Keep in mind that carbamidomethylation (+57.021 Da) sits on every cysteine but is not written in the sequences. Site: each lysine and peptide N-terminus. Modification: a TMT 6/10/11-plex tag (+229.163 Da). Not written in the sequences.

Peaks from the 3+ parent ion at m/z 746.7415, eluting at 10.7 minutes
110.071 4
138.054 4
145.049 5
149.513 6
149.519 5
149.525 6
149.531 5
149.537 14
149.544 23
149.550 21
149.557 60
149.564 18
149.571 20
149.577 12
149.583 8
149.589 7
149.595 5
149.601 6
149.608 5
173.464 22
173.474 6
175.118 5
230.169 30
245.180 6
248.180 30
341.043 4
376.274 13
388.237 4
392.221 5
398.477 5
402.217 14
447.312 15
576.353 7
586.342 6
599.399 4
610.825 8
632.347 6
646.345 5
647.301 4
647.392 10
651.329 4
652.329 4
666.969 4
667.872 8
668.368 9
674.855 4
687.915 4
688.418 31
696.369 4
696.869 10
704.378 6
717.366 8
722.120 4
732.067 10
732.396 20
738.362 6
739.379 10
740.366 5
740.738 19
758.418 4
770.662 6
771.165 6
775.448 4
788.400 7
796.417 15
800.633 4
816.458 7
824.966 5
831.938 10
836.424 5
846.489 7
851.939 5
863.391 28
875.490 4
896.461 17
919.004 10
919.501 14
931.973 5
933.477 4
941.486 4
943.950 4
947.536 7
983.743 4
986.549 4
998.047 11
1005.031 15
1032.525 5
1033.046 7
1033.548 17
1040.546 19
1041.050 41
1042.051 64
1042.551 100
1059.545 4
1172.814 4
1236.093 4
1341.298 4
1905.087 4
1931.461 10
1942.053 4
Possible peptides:
* GDSTTGDKATAQAEAK (prob. 99%)
Modified residues: only the fixed ones; Formula: C85[13C]12H163N22[15N]3O34; Calculated mass: 2237.2108 Da; Mass error: -3.6 ppm; Explained intensity: 29%; Bonds covered: 12 of 15; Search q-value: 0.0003; From protein: NECAP PHear domain-containing protein (CTHT_0030630, G0S443); Location: 177-192; Protein's organism: Chaetomium thermophilum; Measured neutral mass: 2237.203 Da; Stretches of unproven order: G1-D2, T5-D7
Matched peaks:
688.418 y9++
230.169 intact tag
863.391 b7
732.396 b11++
740.738 parent-H2O+++
896.461 b14++
447.312 y2
796.417 b12++
402.217 b2
919.501 y14++ M+1
376.274 y1
831.938 b13++
696.869 b10++
919.004 y14++
647.392 y4
610.825 b8++
947.536 y7
816.458 y12-NH3++
576.353 y3
846.489 y6
931.973 b15++
646.345 b9++
824.966 y12++
775.448 y5
758.418 y5-NH3
875.490 y13++

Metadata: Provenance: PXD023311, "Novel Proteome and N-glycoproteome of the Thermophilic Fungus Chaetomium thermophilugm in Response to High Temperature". The sample was sourced from Thermochaetoides thermophila. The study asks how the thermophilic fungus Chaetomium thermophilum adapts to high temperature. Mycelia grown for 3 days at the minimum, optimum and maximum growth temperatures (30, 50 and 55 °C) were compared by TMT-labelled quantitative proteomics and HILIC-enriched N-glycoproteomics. The sample: strain: CGMCC 3.17990; material: mycelium; medium: CCM medium; time: 3 days growth; temperature: 30, 50 and 55 °C mixed in one TMT set; fraction: 8. Cleavage enzyme: trypsin. MS instrument: Q Exactive Plus | fragmentation: HCD.